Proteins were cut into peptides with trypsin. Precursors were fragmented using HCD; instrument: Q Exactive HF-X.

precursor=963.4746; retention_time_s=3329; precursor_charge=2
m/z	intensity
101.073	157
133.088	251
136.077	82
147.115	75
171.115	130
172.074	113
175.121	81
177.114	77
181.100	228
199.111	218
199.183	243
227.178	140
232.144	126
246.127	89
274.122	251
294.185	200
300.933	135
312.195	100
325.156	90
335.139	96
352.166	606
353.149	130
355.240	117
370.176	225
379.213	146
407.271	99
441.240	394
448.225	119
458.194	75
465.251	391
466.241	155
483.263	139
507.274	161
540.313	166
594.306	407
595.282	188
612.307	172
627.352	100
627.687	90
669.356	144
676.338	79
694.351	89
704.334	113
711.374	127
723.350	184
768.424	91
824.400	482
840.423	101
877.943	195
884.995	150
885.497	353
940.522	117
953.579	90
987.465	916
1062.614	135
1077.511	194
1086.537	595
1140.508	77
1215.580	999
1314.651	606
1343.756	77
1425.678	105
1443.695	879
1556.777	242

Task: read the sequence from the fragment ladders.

The precursor at m/z 963.4746 with charge 2+ has a neutral mass of 1924.935 Da.

Start at 19.018 (water plus a proton) and follow the y series from the C-terminus:
y1 175.121: +156.103 = R
y2 232.144: +57.023 = G
y3 379.213: +147.069 = F
y(n) 507.274: +128.061 = a mass that would fit Q, or A + G
y(n) 594.306: +87.032 = S
y(n) 723.350: +129.044 = E
y(n) 824.400: +101.050 = T
y(n) 987.465: +163.065 = Y
y(n) 1086.537: +99.072 = V
y(n) 1215.580: +129.043 = E
y(n) 1314.651: +99.071 = V
y(n) 1443.695: +129.044 = E
y(n) 1556.777: +113.082 = L/I
Spacing between the final y ion and MH+: 369.16 = a gap of unknown composition

Start at 1.007 (a proton) and follow the b series from the N-terminus:
b2 172.074: +171.067 = a mass that would fit G + N
b4 370.176: +198.102 = a mass that would fit P + T
b5 483.263: +113.087 = L/I
b6 612.307: +129.044 = E
b7 711.374: +99.067 = V
b8 840.423: +129.049 = E

Reading, N- to C-terminus: [171.067 Da][198.102 Da]LEVEVYTES[128.061 Da]FGR (unresolved stretches are given as masses). I and L are not distinguished.

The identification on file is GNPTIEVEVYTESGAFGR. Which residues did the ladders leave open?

171.067 = GN (calculated 171.064)
198.102 = PT (calculated 198.100)
128.061 = GA (calculated 128.059)
The peptide's calculated mass is 1924.917 Da.

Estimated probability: 0.90
Peak identities:
136.077,immonium Y
171.115,PT-CO internal
172.074,b2
175.121,y1
181.100,PT-H2O internal
199.111,PT internal
232.144,y2
294.185,PTI-H2O internal
312.195,PTI internal
352.166,b4-H2O
353.149,b4-NH3
370.176,b4
379.213,y3
441.240,PTIE internal
465.251,b5-H2O
466.241,b5-NH3
483.263,b5
507.274,y5
540.313,PTIEV internal
594.306,y6
595.282,b6-NH3
612.307,b6
669.356,PTIEVE internal
694.351,b7-NH3
711.374,b7
723.350,y7
824.400,y8
840.423,b8
877.943,y16^2
987.465,y9
1086.537,y10
1215.580,y11
1314.651,y12
1425.678,y13-H2O
1443.695,y13
1556.777,y14